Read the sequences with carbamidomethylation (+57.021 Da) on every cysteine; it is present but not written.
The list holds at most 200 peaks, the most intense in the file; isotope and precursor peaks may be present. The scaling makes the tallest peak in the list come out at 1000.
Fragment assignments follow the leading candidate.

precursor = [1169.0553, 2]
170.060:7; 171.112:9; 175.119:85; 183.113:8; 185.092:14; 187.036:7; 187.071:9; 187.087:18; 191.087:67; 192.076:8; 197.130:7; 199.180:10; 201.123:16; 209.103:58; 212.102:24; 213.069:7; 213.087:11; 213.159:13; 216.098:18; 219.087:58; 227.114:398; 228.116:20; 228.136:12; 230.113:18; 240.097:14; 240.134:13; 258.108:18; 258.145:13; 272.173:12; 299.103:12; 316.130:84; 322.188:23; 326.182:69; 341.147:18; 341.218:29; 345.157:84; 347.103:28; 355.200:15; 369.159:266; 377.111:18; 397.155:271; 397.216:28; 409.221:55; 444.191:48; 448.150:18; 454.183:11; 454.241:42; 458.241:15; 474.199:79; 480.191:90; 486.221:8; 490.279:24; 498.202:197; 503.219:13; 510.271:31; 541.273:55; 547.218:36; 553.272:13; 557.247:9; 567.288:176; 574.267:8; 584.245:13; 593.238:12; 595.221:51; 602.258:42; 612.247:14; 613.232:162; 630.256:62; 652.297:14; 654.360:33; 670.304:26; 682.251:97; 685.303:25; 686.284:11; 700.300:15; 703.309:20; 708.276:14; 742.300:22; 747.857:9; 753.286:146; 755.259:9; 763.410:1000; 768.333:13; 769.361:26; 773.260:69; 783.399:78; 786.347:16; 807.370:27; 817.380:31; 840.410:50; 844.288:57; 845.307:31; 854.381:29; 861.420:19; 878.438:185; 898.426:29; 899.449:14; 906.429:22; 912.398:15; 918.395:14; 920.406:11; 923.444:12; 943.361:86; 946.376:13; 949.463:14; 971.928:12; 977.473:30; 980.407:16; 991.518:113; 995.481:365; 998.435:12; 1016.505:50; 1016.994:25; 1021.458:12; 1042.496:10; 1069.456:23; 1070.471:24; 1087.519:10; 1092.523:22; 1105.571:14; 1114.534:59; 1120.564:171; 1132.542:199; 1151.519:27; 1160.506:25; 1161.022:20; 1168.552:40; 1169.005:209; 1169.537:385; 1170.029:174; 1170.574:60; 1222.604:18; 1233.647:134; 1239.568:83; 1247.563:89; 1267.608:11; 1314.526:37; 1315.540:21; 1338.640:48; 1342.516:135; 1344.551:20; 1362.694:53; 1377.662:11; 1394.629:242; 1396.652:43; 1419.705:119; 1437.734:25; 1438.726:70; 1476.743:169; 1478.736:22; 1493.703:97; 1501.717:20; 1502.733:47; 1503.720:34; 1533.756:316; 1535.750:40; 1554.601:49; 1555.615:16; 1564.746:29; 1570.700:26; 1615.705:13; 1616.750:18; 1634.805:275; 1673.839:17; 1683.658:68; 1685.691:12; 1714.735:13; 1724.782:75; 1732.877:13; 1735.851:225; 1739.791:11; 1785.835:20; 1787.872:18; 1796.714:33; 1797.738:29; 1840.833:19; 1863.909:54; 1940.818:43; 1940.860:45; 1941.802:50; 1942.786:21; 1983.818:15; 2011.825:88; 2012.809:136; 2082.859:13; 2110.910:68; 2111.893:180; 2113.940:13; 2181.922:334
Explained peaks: 175.12 y1 +R, 322.19 y2 +F, 409.22 y3 +S, 510.27 y4 +T, 567.29 y5 +G, 763.41 y7 +PV, 878.44 y8 +D, 991.52 y9 +L, 1120.56 y10 +E, 1233.65 y11 +I, 1362.69 y12 +E, 1419.71 y13 +G, 1476.74 y14 +G, 1533.76 y15 +G, 1634.81 y16 +T, 1735.85 y17 +T, 1863.91 y18 +Q, 345.16 b3 +SAW, 474.20 b4 +E, 602.26 b5 +Q, 703.31 b6 +T, 918.40 b9 +TGG, 584.25 b5-H2O, 686.28 b6-NH3, 786.35 b7-H2O, 574.27 a5, 216.10 internal-TGG, 240.13 internal-VGT-H2O, 258.15 internal-VGT, 355.20 internal-PVGT, 444.19 internal-WEQ
Peptide call: SAWEQTTGGGEIELDPVGTSFR
Chance of being right: 99%
Modified residues: none
Precursor mass error: +1.7 ppm
Matched intensity: 31%
Bonds covered: 18 of 21
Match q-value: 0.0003
From protein: Linear gramicidin synthase subunit B (lgrB7, A0ABY3Z138)
Protein positions: 1202-1223
Taxon: Streptomyces rimosus
Order not fixed by the main ion series: S1-W3, P16-V17

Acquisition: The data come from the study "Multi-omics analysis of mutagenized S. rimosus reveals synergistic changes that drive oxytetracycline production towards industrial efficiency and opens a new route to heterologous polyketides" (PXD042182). Sample organism: Streptomyces rimosus subsp. rimosus. Glass-bead lysis in ammonium bicarbonate, trifluoroethanol, DTT/iodoacetamide, trypsin digestion, SepPak cleanup; nanoLC C18 67 min gradient on Q Exactive Plus, data-dependent top 10 HCD; MaxQuant label-free quantification. Experimental condition: material: cells. Protease used: trypsin. The software merged each recognised isotope cluster into one peak at charge 1.